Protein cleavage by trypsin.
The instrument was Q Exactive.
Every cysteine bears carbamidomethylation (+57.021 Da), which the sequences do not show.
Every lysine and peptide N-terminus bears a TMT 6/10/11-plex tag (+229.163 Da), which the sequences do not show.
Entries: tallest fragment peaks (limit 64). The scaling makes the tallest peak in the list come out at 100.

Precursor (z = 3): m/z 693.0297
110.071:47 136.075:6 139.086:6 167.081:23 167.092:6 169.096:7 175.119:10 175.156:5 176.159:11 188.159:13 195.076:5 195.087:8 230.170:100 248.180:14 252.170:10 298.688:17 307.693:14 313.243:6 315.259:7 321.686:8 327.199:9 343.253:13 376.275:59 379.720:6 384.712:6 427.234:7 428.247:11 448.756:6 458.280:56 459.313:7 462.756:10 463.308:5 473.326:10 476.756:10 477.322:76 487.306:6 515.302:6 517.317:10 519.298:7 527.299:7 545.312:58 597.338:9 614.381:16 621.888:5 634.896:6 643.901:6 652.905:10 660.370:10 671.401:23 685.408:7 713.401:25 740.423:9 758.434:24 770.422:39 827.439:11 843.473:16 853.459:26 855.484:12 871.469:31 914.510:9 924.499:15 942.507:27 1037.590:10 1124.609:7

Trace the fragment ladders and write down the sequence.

Since the precursor at m/z 693.0297 has charge 3+, its neutral mass is 2076.067 Da.

We read the y series from the C-terminus, starting from water plus a proton (19.018):
y1 376.275: +357.257 = K(+229.16)
y2 477.322: +101.047 = T
y3 614.381: +137.059 = H
y4 671.401: +57.020 = G
y5 758.434: +87.033 = S
y6 855.484: +97.050 = P
From the final y ion to the whole peptide (MH+): 1221.59 = a gap of unknown composition

Take a proton (1.007) as the start and read the b series from the N-terminus:
b1 343.253: +342.246 = L/I with the terminal +229.16
b2 458.280: +115.027 = D
b3 545.312: +87.032 = S
b5 713.401: +168.089 = maybe A + P; order not shown
b6 770.422: +57.021 = G
b7 871.469: +101.047 = T
b8 942.507: +71.038 = A

The complement of y 855.484 lies 280.09 from b 942.507: a gap of unknown composition

Sequence with mass gaps: LDS<168.089>GTA<280.09>PSGHTK. L is written for L/I.

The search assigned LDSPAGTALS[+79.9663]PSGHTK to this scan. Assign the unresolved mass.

168.089 = PA (calculated 168.090)
280.09 = LS[+79.9663] (calculated 280.082)
The whole peptide comes to 2076.066 Da, against 2076.067 measured.

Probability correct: 0.99
Assigned peaks: 376.275 = y1, 477.322 = y2, 614.381 = y3, 307.693 = y3²⁺, 671.401 = y4, 758.434 = y5, 379.720 = y5²⁺, 855.484 = y6, 428.247 = y6²⁺, 343.253 = b1, 458.280 = b2, 545.312 = b3, 713.401 = b5, 770.422 = b6, 871.469 = b7, 942.507 = b8, 459.313 = y2-H2O, 298.688 = y3-H2O²⁺, 327.199 = y4-H2O²⁺, 740.423 = y5-H2O, 462.756 = y7-H3PO4²⁺, 519.298 = y8-H3PO4²⁺, 527.299 = b3-H2O, 853.459 = b7-H2O, 924.499 = b8-H2O, 1124.609 = b10-H3PO4, 315.259 = a1, 517.317 = a3, 685.408 = a5, 843.473 = a7, 914.510 = a8, 660.370 = precursor-H3PO4³⁺, 167.092 = int. GH-CO, 169.096 = int. PA, 195.087 = int. GH, 110.071 = H immonium, 230.170 = tag ion